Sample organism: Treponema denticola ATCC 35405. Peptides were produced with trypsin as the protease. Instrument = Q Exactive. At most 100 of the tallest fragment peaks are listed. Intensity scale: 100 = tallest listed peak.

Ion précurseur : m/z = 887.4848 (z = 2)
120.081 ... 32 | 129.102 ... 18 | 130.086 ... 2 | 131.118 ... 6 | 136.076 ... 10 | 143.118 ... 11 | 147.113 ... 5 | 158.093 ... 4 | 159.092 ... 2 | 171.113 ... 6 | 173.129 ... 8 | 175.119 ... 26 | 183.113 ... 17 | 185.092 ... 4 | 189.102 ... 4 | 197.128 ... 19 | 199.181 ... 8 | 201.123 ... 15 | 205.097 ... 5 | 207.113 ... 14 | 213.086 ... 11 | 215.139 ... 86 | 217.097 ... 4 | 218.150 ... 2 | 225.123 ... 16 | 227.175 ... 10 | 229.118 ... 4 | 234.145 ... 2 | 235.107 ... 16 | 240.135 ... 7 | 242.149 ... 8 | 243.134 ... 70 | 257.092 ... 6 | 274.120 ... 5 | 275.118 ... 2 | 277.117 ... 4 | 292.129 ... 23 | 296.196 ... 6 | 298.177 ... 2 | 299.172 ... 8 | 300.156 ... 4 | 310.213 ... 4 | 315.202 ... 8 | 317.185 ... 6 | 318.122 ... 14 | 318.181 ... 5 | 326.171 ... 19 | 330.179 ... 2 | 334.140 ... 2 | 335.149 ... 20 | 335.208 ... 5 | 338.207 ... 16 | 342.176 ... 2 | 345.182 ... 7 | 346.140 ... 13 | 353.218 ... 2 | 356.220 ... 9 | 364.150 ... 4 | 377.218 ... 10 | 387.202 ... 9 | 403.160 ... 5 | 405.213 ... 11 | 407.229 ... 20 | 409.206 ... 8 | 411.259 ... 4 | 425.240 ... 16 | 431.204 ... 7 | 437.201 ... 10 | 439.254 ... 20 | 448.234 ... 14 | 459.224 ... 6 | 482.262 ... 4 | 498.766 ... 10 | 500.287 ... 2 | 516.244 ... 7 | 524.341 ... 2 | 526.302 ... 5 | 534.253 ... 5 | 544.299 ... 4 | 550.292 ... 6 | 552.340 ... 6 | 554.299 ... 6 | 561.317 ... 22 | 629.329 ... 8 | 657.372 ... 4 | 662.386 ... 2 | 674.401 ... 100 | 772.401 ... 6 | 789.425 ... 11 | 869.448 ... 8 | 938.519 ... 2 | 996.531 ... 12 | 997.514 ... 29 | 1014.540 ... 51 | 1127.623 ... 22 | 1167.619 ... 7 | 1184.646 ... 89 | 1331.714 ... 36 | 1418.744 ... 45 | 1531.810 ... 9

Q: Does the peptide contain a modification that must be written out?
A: Yes, it bears carbamidomethylation on C14.

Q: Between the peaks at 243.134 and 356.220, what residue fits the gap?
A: A residue mass of 113.084, that of leucine or isoleucine (L/I), matches the observed gap of 113.086.

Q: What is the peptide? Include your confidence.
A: ELLSFGIQPDILIC[+57.0215]R
How sure: 99%

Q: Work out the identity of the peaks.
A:
* 175.119 = y_1
* 335.149 = y_2
* 448.234 = y_3
* 561.317 = y_4
* 674.401 = y_5
* 789.425 = y_6
* 1014.540 = y_8
* 1127.623 = y_9
* 1184.646 = y_10
* 1331.714 = y_11
* 1418.744 = y_12
* 243.134 = b_2
* 356.220 = b_3
* 158.093 = y_1-NH3
* 318.122 = y_2-NH3
* 431.204 = y_3-NH3
* 657.372 = y_5-NH3
* 772.401 = y_6-NH3
* 869.448 = y_7-NH3
* 996.531 = y_8-H2O
* 997.514 = y_8-NH3
* 498.766 = y_8-H2O 2+
* 1167.619 = y_10-NH3
* 225.123 = b_2-H2O
* 338.207 = b_3-H2O
* 425.240 = b_4-H2O
* 629.329 = b_6-H2O
* 215.139 = a_2
* 143.118 = int GI-CO
* 171.113 = int GI
* 173.129 = int LS-CO
* 183.113 = int LS-H2O
* 185.092 = int PD-CO
* 199.181 = int LL-CO
* 201.123 = int LS
* 205.097 = int FG
* 207.113 = int SF-CO
* 213.086 = int PD
* 217.097 = int SF-H2O
* 227.175 = int LL
* 229.118 = int DI
* 235.107 = int SF
* 242.149 = int IQ
* 274.120 = int IC[+57.0215]
* 292.129 = int SFG
* 299.172 = int GIQ
* 318.181 = int FGI
* 326.171 = int PDI
* 405.213 = int LSFG
* 439.254 = int PDIL
* 500.287 = int ILIC[+57.0215]
* 552.340 = int PDILI
* 120.081 = immonium F

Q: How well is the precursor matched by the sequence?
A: Taking 887.4820 as the calculated m/z, the error equals +3.1 ppm.

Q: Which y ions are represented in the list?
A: y1, y2, y3, y4, y5, y6, y8, y9, y10, y11 and y12.

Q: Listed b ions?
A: b2 and b3.